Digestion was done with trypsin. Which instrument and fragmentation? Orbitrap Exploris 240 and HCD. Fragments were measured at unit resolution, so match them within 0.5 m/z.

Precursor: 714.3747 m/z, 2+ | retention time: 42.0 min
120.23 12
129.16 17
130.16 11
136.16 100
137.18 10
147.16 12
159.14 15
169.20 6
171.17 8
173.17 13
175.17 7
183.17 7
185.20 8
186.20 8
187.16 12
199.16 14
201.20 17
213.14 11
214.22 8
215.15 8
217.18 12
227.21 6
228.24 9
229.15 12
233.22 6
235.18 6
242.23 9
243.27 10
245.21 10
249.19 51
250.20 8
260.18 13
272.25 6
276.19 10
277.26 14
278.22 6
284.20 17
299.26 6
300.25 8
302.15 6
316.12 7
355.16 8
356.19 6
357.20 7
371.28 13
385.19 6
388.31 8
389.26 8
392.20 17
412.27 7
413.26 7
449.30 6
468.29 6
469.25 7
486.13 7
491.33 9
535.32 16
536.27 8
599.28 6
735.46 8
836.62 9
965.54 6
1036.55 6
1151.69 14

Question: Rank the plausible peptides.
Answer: YLDAETSIFQLK
P(correct): 0.99

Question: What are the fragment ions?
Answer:
m/z 120.23: imm(F)
m/z 129.16: y(1)-H2O
m/z 147.16: y(1)
m/z 242.23: y(2)-H2O
m/z 243.27: y(2)-NH3
m/z 249.19: a(2)
m/z 260.18: y(2)
m/z 277.26: b(2)
m/z 371.28: y(3)-NH3
m/z 388.31: y(3)
m/z 392.20: b(3)
m/z 535.32: y(4)
m/z 735.46: y(6)
m/z 836.62: y(7)
m/z 965.54: y(8)
m/z 1036.55: y(9)
m/z 1151.69: y(10)

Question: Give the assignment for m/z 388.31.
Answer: For m/z 388.31, the assignment is y(3): the last 3 residues (QLK), charge 1+.